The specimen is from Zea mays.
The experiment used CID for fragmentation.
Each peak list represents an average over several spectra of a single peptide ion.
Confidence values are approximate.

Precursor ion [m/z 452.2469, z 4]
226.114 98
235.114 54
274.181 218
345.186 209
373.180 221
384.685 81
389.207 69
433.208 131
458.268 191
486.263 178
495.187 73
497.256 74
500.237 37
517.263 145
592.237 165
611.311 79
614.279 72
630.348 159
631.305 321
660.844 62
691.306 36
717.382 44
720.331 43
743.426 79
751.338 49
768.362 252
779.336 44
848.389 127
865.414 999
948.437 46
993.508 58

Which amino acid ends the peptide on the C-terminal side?
R, arginine.

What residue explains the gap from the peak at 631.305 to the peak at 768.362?
Between the peaks lies a gap of 137.057, matching histidine (H), for which the residue mass is 137.059.

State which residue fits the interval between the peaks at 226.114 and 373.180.
Gap: 147.066 | Match: phenylalanine (F) | Residue mass: 147.068

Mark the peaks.
274.181 is y2, 389.207 is y3, 517.263 is y4, 631.305 is y5, 768.362 is y6, 384.685 is y6++, 865.414 is y7, 433.208 is y7++, 993.508 is y8, 497.256 is y8++, 611.311 is y10++, 660.844 is y11++, 717.382 is y12++, 226.114 is b3, 373.180 is b4, 486.263 is b5, 500.237 is y4-NH3, 614.279 is y5-NH3, 751.338 is y6-NH3, 848.389 is y7-NH3, 345.186 is a4, 458.268 is a5, 235.114 is PH internal, 495.187 is HNQD internal, 592.237 is PHNQD internal, 691.306 is PHNQDV internal

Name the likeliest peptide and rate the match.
{"PGAFLVDLKPHNQDVR": 0.99}